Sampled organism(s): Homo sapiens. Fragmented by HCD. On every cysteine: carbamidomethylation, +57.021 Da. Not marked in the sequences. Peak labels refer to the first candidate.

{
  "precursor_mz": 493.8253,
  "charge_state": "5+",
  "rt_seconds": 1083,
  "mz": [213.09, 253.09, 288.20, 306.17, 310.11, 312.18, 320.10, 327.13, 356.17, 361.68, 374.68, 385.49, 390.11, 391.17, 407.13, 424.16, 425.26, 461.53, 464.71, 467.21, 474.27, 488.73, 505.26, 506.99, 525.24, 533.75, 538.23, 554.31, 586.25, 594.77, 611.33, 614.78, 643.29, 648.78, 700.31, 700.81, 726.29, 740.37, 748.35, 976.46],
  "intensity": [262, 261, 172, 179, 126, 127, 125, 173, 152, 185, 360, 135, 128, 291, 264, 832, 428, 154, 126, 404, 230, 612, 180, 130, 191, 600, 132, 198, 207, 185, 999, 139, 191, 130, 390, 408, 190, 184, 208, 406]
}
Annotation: 213.09 (DP internal) | 253.09 (HD internal) | 306.17 (y5^2) | 310.11 (GHD internal) | 312.18 (y2) | 327.13 (PDN internal) | 356.17 (y9^3) | 361.68 (y6-18^2) | 391.17 (b11^3) | 407.13 (b4-17) | 424.16 (b4) | 425.26 (y3) | 464.71 (b9^2) | 467.21 (b13^3) | 505.26 (PGRGH internal) | 525.24 (y9-17^2) | 533.75 (y9^2) | 554.31 (y4) | 586.25 (b11^2) | 611.33 (y5) | 700.31 (b13^2) | 700.81 (b13^2 iso1) | 740.37 (y6)
Assignment: NGHDPGRGHQDLDPDNEGELRH
Conf.: highly likely
Elemental formula: C99H149N37O38; Precursor mass error: +1.5 ppm; Share of listed intensity explained: 66%; Taxon: Homo sapiens